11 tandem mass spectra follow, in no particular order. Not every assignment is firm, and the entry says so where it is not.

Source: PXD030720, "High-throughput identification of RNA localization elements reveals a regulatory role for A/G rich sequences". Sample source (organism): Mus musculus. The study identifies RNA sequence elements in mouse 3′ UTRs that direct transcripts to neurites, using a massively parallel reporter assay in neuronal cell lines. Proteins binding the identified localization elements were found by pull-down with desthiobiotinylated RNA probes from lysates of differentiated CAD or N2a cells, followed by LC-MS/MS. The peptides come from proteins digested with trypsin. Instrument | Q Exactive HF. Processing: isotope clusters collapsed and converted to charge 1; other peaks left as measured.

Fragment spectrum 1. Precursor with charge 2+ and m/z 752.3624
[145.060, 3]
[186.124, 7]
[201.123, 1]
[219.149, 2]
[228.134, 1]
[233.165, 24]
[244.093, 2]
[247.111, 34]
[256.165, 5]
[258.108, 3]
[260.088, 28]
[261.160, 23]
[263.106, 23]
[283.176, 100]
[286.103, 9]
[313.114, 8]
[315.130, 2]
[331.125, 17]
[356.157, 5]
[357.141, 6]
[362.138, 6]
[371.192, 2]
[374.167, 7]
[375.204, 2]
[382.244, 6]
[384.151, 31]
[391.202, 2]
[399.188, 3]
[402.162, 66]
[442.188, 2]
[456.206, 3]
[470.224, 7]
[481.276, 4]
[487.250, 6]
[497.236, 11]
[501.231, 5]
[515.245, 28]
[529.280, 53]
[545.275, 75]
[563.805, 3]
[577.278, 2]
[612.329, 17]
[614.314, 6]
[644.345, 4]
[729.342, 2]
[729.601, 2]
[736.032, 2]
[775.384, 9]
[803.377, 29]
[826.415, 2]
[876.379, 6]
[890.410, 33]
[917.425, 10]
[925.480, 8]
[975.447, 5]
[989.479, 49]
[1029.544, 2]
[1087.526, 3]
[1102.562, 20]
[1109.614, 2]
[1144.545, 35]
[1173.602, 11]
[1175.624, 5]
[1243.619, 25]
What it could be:
- SGDAAIVDM(ox)VPGKPM [75%]
- SGDAAIVDMVP(ox)GKPM [20%]
The doubt is over which residue is modified.
Ions assigned (top candidate):
b2: 145.060
GK internal: 186.124
GDA internal: 244.093
y2: 247.111
AAI internal: 256.165
DAA internal: 258.108
b3: 260.088
PGK internal: 283.176
b4-H2O: 313.114
GDAA internal: 315.130
b4: 331.125
VDM(ox) internal: 362.138
DAAI internal: 371.192
a5: 374.167
y3: 375.204
VPGK internal: 382.244
b5-H2O: 384.151
b5: 402.162
a6: 487.250
b6-H2O: 497.236
b6: 515.245
y5: 529.280
b7: 614.314
b8: 729.342
y7: 775.384
y8-CH4SO: 826.415
b9: 876.379
y8: 890.410
y9-CH4SO: 925.480
b10: 975.447
y9: 989.479
y10: 1102.562
y11: 1173.602

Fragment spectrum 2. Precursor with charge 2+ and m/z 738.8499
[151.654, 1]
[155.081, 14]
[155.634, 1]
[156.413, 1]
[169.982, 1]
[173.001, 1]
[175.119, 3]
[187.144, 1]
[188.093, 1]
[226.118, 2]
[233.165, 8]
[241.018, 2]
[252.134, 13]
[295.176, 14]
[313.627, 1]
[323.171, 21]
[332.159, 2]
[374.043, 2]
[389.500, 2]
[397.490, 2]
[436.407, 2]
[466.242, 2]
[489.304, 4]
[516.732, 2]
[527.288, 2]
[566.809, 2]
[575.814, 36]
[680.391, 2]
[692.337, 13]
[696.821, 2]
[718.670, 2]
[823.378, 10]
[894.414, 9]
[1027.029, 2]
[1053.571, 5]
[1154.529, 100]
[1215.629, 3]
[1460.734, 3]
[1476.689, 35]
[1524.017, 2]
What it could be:
- PGPAPYAMPEYQR [99%]
Mods: none
Formula: C67H97N17O19S
Ions assigned:
b2: 155.081
y1: 175.119
GPA internal: 226.118
b3: 252.134
a4: 295.176
b4: 323.171
APY internal: 332.159
y3: 466.242
y5: 692.337
y6: 823.378
y7: 894.414
y9: 1154.529
precursor: 1476.689

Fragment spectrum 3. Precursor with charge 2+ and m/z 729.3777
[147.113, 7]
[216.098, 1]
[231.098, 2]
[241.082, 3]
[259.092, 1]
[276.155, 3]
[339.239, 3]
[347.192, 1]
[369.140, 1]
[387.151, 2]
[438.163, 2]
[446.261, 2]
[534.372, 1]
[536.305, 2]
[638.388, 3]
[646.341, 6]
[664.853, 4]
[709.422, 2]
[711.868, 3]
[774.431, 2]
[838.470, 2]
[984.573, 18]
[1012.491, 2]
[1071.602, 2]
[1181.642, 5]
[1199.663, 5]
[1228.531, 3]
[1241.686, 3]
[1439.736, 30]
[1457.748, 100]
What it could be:
- EEQSPVK(me)AEVAEK [50%]
Ions assigned:
y1: 147.113
a2: 231.098
b2-H2O: 241.082
b2: 259.092
y2: 276.155
PVK(me) internal: 339.239
y3: 347.192
b3-H2O: 369.140
b3: 387.151
y4: 446.261
y10++: 536.305
PVK(me)AEV internal: 638.388
y6: 646.341
y12++: 664.853
y9: 984.573
b9: 1012.491
y10: 1071.602
y11-H2O: 1181.642
y11: 1199.663
precursor: 1457.748

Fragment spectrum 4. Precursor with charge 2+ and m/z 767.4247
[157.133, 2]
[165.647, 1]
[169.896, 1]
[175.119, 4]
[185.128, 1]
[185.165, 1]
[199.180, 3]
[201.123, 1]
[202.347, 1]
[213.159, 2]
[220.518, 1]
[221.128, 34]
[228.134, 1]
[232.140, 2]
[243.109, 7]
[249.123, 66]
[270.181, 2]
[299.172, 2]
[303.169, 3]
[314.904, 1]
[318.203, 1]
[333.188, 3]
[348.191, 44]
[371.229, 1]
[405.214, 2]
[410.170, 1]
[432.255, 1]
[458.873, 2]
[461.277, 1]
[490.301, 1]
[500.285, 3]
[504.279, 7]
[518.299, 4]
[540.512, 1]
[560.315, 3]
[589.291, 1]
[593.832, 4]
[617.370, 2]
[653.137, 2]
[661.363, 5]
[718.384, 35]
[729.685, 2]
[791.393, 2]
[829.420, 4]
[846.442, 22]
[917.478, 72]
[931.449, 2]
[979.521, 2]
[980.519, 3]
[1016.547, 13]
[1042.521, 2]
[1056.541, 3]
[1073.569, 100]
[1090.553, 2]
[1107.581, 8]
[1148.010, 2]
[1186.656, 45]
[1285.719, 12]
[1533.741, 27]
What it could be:
- TFVIGVAQGTQVTGR [99%]
Mods: none
Formula: C67H112N20O21
Ions assigned:
y1: 175.119
VI-CO internal: 185.165
VT internal: 201.123
VI internal: 213.159
a2: 221.128
QV internal: 228.134
y2: 232.140
b2: 249.123
VIG internal: 270.181
VAQ internal: 299.172
y3: 333.188
b3: 348.191
y4: 432.255
b4: 461.277
a5: 490.301
b5-H2O: 500.285
b5: 518.299
y5: 560.315
y12++: 593.832
b6: 617.370
y6: 661.363
y7: 718.384
y8-NH3: 829.420
y8: 846.442
y9: 917.478
y10: 1016.547
y11-NH3: 1056.541
y11: 1073.569
y12: 1186.656
y13: 1285.719

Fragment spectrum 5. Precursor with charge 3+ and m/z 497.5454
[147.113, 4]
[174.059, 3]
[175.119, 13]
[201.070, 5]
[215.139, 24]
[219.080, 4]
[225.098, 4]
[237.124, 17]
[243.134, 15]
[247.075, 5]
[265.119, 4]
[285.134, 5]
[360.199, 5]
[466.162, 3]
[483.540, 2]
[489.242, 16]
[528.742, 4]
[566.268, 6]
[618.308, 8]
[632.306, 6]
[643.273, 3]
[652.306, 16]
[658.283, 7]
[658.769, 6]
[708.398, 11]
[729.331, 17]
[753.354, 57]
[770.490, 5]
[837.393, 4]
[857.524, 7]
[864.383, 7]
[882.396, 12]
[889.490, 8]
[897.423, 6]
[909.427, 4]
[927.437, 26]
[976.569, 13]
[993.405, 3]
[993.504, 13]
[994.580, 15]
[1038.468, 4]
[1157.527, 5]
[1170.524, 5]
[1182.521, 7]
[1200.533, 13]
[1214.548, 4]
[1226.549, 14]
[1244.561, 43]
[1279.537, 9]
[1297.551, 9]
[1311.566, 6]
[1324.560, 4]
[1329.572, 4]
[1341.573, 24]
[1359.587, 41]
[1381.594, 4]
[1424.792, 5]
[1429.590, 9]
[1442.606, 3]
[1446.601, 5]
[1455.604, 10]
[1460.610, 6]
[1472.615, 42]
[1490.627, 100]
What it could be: none found

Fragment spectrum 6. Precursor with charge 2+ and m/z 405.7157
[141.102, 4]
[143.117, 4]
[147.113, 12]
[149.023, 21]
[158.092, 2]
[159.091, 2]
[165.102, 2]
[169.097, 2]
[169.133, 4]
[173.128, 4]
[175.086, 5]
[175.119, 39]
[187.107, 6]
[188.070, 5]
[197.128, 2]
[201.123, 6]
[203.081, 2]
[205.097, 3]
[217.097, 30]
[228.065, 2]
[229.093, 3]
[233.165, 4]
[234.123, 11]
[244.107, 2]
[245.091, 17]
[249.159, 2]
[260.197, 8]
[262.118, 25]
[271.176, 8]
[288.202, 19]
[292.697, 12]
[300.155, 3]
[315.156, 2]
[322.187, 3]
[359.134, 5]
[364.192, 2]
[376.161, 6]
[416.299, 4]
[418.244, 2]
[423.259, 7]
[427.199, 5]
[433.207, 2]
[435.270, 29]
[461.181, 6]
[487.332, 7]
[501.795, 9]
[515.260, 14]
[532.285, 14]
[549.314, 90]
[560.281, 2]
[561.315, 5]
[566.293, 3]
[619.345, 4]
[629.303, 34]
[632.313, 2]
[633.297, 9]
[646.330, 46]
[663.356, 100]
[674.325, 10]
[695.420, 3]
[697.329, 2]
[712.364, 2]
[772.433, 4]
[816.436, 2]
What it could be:
- FGGVQFR [75%]
- NGGFFLR [10%]
More than one peptide fits the precursor and some of the fragments.
Ions assigned (top candidate):
y1-NH3: 158.092
y1: 175.119
b2: 205.097
a3: 234.123
b3-H2O: 244.107
b3: 262.118
y2: 322.187
y4-NH3: 532.285
y4: 549.314
y6-NH3: 646.330
y6: 663.356

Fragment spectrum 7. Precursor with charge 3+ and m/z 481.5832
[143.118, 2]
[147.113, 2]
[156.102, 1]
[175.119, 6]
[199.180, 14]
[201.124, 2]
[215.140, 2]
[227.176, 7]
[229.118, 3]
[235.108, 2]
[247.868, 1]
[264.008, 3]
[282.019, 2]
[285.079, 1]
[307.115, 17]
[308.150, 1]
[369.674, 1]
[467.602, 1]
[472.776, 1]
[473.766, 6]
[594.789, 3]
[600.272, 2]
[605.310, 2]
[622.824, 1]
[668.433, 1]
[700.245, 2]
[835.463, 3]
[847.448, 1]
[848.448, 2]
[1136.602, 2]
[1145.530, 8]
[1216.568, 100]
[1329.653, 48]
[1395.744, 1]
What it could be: unknown

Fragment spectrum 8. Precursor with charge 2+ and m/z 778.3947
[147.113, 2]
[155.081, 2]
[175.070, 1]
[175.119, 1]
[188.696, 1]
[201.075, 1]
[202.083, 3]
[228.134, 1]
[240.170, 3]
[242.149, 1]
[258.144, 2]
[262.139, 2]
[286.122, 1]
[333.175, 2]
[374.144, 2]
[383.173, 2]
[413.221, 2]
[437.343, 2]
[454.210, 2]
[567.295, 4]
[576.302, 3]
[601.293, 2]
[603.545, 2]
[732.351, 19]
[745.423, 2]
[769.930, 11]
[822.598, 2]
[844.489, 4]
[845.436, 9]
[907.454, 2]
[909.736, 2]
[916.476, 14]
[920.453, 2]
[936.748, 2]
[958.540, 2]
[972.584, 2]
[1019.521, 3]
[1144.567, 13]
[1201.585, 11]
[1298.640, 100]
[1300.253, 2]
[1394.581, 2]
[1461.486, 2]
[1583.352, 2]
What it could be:
- SGLPGPMALGNDLADK [99%]
Mods: none
Formula: C66H110N18O23S
Ions assigned:
y1: 147.113
PG internal: 155.081
ALG internal: 242.149
b3: 258.144
y2: 262.139
GPM internal: 286.122
y3: 333.175
PGPM internal: 383.173
PMAL internal: 413.221
PGPMA internal: 454.210
PGPMAL internal: 567.295
y12++: 601.293
y7: 732.351
y8: 845.436
y9: 916.476
y11: 1144.567
y12: 1201.585
y13: 1298.640

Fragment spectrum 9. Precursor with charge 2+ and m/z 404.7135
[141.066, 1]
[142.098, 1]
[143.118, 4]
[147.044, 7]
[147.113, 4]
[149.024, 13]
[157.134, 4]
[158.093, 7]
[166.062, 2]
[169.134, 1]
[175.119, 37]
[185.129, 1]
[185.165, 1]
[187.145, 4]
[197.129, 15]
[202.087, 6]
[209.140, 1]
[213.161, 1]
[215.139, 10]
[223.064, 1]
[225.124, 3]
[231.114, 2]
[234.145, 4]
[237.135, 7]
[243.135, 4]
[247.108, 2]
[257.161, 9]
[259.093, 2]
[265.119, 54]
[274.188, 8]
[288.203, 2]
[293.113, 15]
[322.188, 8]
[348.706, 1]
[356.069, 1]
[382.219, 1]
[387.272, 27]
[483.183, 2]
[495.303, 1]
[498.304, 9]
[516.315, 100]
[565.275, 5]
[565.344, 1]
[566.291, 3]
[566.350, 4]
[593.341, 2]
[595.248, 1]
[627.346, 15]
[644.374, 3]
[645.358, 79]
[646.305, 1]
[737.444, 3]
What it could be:
- YEVNGVK [40%]
- YENIAAK [20%]
More than one peptide fits the precursor and some of the fragments.
Ions assigned (top candidate):
y1: 147.113
a2: 265.119
b2: 293.113
y5: 516.315
y6-H2O: 627.346
y6: 645.358

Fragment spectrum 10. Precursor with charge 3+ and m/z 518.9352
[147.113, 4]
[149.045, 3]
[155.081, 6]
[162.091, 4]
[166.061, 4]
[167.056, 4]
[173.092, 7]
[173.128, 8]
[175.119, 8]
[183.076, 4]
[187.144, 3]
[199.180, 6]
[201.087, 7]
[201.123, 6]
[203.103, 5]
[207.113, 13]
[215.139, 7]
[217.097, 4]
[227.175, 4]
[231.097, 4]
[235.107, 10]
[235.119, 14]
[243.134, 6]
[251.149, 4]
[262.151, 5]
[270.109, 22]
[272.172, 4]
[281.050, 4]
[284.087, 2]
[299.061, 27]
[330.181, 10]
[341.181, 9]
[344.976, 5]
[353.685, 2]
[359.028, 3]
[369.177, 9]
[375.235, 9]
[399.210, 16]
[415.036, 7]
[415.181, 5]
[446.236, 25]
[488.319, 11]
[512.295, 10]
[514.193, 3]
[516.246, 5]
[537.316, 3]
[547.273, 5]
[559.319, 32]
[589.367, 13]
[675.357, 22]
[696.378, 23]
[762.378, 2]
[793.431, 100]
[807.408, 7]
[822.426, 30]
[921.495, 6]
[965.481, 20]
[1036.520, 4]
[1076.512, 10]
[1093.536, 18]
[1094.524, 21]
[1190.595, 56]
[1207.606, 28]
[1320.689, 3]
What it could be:
- FSILEGDPHISSPR [99%]
Mods: none
Formula: C69H107N19O22
Ions assigned:
SI-CO internal: 173.128
y1: 175.119
IL-CO internal: 199.180
SI internal: 201.123
a2: 207.113
LE-CO internal: 215.139
b2-H2O: 217.097
IL internal: 227.175
b2: 235.107
PH internal: 235.119
LE internal: 243.134
HI internal: 251.149
GDP internal: 270.109
y2: 272.172
b3-H2O: 330.181
LEGD internal: 415.181
y4: 446.236
y5: 559.319
y6: 696.378
y7: 793.431
y9: 965.481
y10-H2O: 1076.512
y10: 1094.524
y11: 1207.606
y12: 1320.689

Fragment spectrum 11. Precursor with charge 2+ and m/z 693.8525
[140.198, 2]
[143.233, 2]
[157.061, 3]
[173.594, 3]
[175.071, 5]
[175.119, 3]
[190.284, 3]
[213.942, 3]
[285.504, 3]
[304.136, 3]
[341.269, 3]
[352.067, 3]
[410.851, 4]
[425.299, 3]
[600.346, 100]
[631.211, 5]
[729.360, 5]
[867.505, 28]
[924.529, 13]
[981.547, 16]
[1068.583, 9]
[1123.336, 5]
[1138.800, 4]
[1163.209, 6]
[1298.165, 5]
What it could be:
- SSGSSGGPAVPTVQR [99%]
Mods: none
Formula: C56H95N19O22
Ions assigned:
b2-H2O: 157.061
b2: 175.071
y1: 175.119
y5: 600.346
y8: 867.505
y9: 924.529
y10: 981.547
y11: 1068.583